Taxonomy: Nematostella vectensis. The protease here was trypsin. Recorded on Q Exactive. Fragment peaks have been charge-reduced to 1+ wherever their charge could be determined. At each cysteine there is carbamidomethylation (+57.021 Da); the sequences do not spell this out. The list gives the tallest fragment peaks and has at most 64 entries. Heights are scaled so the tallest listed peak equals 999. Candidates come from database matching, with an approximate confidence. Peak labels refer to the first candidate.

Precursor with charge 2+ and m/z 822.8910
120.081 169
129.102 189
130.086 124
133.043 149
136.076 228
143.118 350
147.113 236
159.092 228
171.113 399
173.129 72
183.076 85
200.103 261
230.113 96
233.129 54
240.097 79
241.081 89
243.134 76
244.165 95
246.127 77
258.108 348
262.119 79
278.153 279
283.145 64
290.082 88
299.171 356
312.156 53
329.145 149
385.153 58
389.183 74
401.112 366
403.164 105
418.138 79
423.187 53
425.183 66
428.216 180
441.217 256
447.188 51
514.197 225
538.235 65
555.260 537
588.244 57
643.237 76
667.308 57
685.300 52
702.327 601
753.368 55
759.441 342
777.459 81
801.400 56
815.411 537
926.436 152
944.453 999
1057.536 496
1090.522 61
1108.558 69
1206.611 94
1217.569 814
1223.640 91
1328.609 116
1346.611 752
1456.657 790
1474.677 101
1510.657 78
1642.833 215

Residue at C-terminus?
Lysine [K].

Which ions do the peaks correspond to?
147.11 y1 +K | 278.15 y2 +M | 441.22 y3 +Y | 555.26 y4 +N | 702.33 y5 +F | 815.41 y6 +L | 944.45 y7 +E | 1057.54 y8 +I | 1217.57 y9 +C | 1346.61 y10 +E | 1474.68 y11 +Q | 171.11 b2 +VA | 299.17 b3 +Q | 428.22 b4 +E | 588.24 b5 +C | 1090.52 b9 | 129.10 y1-18 | 130.09 y1-17 | 538.24 y4-17 | 685.30 y5-17 | 1328.61 y10-18 | 1456.66 y11-18 | 926.44 b8-17 | 143.12 a2 | 200.10 internal AQ | 230.11 internal QE-28 | 240.10 internal QE-18 | 243.13 internal IE | 258.11 internal QE | 262.12 internal FN | 290.08 internal EC | 329.15 internal AQE | 385.15 internal ECI-18 | 403.16 internal ECI | 418.14 internal QEC | 425.18 internal FNY | 120.08 immonium F | 133.04 immonium C(cam) | 136.08 immonium Y

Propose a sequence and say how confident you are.
VAQECIELFNYMK
Match confidence: 99%

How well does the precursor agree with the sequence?
Compared with the calculated m/z (822.8917), the error amounts to -0.8 ppm.

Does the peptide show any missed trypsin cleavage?
No missed cleavages.

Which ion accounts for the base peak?
The peak at m/z 944.453 is assigned to y7, which represents the last 7 residues (ELFNYMK), charge 1+.